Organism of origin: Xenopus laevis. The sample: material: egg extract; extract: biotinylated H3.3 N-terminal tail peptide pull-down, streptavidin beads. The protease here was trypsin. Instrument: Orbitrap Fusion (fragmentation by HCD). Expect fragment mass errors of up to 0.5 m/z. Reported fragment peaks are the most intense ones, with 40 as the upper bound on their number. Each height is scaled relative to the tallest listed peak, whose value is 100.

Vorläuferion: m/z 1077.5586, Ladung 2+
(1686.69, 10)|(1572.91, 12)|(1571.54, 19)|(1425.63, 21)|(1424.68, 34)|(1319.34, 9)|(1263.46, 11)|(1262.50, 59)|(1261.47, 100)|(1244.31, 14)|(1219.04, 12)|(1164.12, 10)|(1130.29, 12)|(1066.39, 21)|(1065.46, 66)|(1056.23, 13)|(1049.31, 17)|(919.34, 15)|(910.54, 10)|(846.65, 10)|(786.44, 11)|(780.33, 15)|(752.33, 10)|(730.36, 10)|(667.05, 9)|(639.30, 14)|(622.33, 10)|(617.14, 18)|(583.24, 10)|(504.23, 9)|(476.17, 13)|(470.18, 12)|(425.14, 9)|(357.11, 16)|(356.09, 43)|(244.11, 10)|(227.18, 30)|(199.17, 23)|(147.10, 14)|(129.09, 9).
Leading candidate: IIEINFYPVPEAEYSNKK, probability 99%
Modified residues: none
Elemental formula: C101H152N22O30
Calculated monoisotopic mass: 2153.1045 Da
Mass error: -0.8 ppm
Cleavages seen: 9 of 17
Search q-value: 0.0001
Marked peaks:
(1686.69, 10) (unassigned)|(1572.91, 12) (unassigned)|(1571.54, 19) (y13)|(1425.63, 21) (y12+i)|(1424.68, 34) (y12)|(1319.34, 9) (unassigned)|(1263.46, 11) (unassigned)|(1262.50, 59) (y11+i)|(1261.47, 100) (y11)|(1244.31, 14) (unassigned)|(1219.04, 12) (unassigned)|(1164.12, 10) (unassigned)|(1130.29, 12) (unassigned)|(1066.39, 21) (y9+i)|(1065.46, 66) (y9)|(1056.23, 13) (unassigned)|(1049.31, 17) (unassigned)|(919.34, 15) (unassigned)|(910.54, 10) (unassigned)|(846.65, 10) (unassigned)|(786.44, 11) (y13^2)|(780.33, 15) (unassigned)|(752.33, 10) (unassigned)|(730.36, 10) (b6)|(667.05, 9) (unassigned)|(639.30, 14) (y5)|(622.33, 10) (y5-NH3 or y11-H2O^2)|(617.14, 18) (unassigned)|(583.24, 10) (b5)|(504.23, 9) (unassigned)|(476.17, 13) (y4)|(470.18, 12) (unassigned)|(425.14, 9) (unassigned)|(357.11, 16) (unassigned)|(356.09, 43) (b3)|(244.11, 10) (unassigned)|(227.18, 30) (b2)|(199.17, 23) (a2)|(147.10, 14) (y1)|(129.09, 9) (y1-H2O).